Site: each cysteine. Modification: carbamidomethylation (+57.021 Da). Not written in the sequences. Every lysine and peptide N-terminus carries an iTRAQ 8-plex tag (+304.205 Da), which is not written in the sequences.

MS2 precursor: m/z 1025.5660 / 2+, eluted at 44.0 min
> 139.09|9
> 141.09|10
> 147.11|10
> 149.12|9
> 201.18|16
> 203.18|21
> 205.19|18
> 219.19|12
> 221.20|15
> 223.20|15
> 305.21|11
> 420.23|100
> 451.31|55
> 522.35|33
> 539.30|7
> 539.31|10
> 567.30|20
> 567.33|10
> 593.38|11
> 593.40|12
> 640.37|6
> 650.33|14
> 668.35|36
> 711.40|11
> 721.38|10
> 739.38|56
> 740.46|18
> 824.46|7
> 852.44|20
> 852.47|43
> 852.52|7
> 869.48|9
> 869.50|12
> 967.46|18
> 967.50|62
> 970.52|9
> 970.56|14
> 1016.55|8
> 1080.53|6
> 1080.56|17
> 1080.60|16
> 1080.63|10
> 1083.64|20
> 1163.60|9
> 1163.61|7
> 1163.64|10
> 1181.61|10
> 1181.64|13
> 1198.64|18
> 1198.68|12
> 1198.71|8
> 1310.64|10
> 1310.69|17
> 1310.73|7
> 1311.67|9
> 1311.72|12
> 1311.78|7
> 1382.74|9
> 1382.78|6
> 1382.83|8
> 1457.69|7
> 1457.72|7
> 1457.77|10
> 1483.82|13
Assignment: DFTAIDLTEFAAK (secure, 99%)
Modified residues: only the fixed ones
Elemental formula: C80[13C]14H148N20[15N]2O28
Mass error: -3.4 ppm
Bond coverage: 12 of 12
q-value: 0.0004
Precursor neutral mass: 2049.117 Da
Order taken from the database: none
Interpreted peaks:
> 139.09|9 = unassigned
> 141.09|10 = unassigned
> 147.11|10 = unassigned
> 149.12|9 = unassigned
> 201.18|16 = unassigned
> 203.18|21 = unassigned
> 205.19|18 = unassigned
> 219.19|12 = unassigned
> 221.20|15 = unassigned
> 223.20|15 = unassigned
> 305.21|11 = intact tag
> 420.23|100 = b1
> 451.31|55 = y1
> 522.35|33 = y2
> 539.30|7 = unassigned
> 539.31|10 = a2
> 567.30|20 = b2
> 567.33|10 = unassigned
> 593.38|11 = unassigned
> 593.40|12 = y3
> 640.37|6 = a3
> 650.33|14 = b3-18
> 668.35|36 = b3
> 711.40|11 = a4
> 721.38|10 = b4-18
> 739.38|56 = b4
> 740.46|18 = y4
> 824.46|7 = unassigned
> 852.44|20 = unassigned
> 852.47|43 = b5
> 852.52|7 = unassigned
> 869.48|9 = unassigned
> 869.50|12 = y5
> 967.46|18 = unassigned
> 967.50|62 = b6
> 970.52|9 = unassigned
> 970.56|14 = y6
> 1016.55|8 = prec-18^2
> 1080.53|6 = unassigned
> 1080.56|17 = unassigned
> 1080.60|16 = b7
> 1080.63|10 = unassigned
> 1083.64|20 = y7
> 1163.60|9 = unassigned
> 1163.61|7 = unassigned
> 1163.64|10 = b8-18
> 1181.61|10 = unassigned
> 1181.64|13 = b8
> 1198.64|18 = unassigned
> 1198.68|12 = y8
> 1198.71|8 = unassigned
> 1310.64|10 = unassigned
> 1310.69|17 = b9
> 1310.73|7 = unassigned
> 1311.67|9 = unassigned
> 1311.72|12 = unassigned
> 1311.78|7 = unassigned
> 1382.74|9 = unassigned
> 1382.78|6 = y10
> 1382.83|8 = unassigned
> 1457.69|7 = unassigned
> 1457.72|7 = unassigned
> 1457.77|10 = b10
> 1483.82|13 = y11

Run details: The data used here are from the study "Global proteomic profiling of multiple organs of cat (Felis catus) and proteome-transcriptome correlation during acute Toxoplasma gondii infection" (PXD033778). The origin of the sample is Felis catus. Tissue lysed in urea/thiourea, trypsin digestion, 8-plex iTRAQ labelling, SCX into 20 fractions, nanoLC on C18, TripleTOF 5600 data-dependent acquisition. Conditions of this sample: time: 7 days post-infection. Protease used: trypsin. Instrument used: TripleTOF 5600.